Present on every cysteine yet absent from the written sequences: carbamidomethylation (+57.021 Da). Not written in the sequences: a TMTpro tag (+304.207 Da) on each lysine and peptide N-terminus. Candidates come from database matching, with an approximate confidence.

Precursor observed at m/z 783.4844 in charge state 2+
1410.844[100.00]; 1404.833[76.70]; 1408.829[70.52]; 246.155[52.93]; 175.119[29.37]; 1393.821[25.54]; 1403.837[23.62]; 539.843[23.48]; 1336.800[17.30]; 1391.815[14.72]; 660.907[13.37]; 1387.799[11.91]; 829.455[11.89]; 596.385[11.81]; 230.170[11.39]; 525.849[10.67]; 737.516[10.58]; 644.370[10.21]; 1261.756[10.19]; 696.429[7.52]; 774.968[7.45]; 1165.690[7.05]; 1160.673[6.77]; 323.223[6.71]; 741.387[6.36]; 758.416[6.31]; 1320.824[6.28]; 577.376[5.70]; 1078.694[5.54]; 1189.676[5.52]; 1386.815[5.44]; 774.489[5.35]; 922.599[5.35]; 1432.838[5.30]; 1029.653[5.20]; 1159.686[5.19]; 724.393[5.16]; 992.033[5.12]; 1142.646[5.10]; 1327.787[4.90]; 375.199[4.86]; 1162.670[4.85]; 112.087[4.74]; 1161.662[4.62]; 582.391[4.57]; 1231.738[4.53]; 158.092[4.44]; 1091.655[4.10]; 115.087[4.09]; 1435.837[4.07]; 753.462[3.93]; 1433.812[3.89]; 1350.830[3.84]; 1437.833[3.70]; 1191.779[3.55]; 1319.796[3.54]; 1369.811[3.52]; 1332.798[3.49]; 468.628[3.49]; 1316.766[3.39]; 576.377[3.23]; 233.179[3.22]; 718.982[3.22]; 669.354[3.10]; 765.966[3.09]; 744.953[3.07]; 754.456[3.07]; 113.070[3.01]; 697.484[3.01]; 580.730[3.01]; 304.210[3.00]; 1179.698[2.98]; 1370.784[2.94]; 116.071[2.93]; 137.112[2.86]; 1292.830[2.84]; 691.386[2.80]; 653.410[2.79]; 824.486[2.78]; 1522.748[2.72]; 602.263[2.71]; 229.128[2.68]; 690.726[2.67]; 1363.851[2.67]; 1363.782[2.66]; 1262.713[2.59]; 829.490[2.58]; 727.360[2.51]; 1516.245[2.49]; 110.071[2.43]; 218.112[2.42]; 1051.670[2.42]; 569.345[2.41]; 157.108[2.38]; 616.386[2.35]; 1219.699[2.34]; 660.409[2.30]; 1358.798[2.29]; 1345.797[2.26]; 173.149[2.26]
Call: KANGVLEAR
Reliability: 99%
Modifications: only the fixed ones
Theoretical neutral mass: 1564.9546 Da
Intensity explained: 28%
Annotated peaks:
- y2, 246.16
- y1, 175.12
- b5++, 539.84
- b7++, 660.91
- y8, 829.46
- b6++, 596.39
- b1, 737.52
- y6, 644.37
- b8++, 696.43
- precursor-NH3++, 774.97
- y7-NH3, 741.39
- y7, 758.42
- b7, 1320.82
- b5, 1078.69
- precursor-H2O++, 774.49
- b3, 922.60
- y3, 375.20
- imm. R-NH3, 112.09
- y1-NH3, 158.09
- b6, 1191.78
- y2-NH3, 229.13
- y5-H2O, 569.35
- y1-H2O, 157.11

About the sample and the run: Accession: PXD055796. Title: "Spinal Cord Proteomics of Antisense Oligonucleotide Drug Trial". The sample comes from Homo sapiens. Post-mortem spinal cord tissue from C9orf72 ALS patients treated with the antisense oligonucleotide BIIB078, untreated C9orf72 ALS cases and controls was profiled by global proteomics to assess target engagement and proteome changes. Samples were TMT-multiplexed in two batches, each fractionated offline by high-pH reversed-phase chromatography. Sample details: run type: fraction series; material: spinal cord tissue; extract: high-pH reversed-phase peptide fraction; fraction: 06. The proteins had been digested by trypsin. Tandem mass spectra were obtained on Orbitrap Astral by means of HCD fragmentation.